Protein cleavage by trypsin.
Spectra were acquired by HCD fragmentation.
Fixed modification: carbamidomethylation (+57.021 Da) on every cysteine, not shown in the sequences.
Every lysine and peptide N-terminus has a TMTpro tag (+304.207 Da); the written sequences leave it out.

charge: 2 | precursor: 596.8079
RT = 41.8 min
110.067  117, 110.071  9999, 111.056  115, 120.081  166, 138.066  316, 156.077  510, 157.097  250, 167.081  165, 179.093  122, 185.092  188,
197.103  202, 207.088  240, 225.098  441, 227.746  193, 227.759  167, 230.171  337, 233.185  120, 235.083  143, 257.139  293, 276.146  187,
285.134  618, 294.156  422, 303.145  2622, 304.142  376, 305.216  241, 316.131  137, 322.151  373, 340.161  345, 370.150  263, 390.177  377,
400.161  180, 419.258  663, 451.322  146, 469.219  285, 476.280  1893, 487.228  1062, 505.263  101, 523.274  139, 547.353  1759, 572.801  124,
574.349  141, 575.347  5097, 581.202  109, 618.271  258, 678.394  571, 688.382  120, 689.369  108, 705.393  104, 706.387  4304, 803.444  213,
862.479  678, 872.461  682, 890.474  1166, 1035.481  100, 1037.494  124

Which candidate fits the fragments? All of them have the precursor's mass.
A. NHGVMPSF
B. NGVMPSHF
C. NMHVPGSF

Choose B, NGVMPSHF. Count of matched b and y ions: 1 for A, 10 for B and 1 for C.

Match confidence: almost certain, 99%
Annotation: 110.071 -> H immonium | 120.081 -> F immonium | 157.097 -> int. GV | 167.081 -> int. PS-H2O | 185.092 -> int. PS | 197.103 -> int. SH-CO | 207.088 -> int. SH-H2O | 225.098 -> int. SH | 285.134 -> y2-H2O | 303.145 -> y2 | 304.142 -> int. PSH-H2O | 305.216 -> intact tag | 316.131 -> int. MPS | 322.151 -> int. PSH | 390.177 -> y3 | 419.258 -> b1 | 469.219 -> y4-H2O | 476.280 -> b2 | 487.228 -> y4 | 505.263 -> b7-H2O 2+ | 547.353 -> a3 | 575.347 -> b3 | 618.271 -> y5 | 678.394 -> a4 | 688.382 -> b4-H2O | 706.387 -> b4 | 803.444 -> b5 | 862.479 -> a6 | 872.461 -> b6-H2O | 890.474 -> b6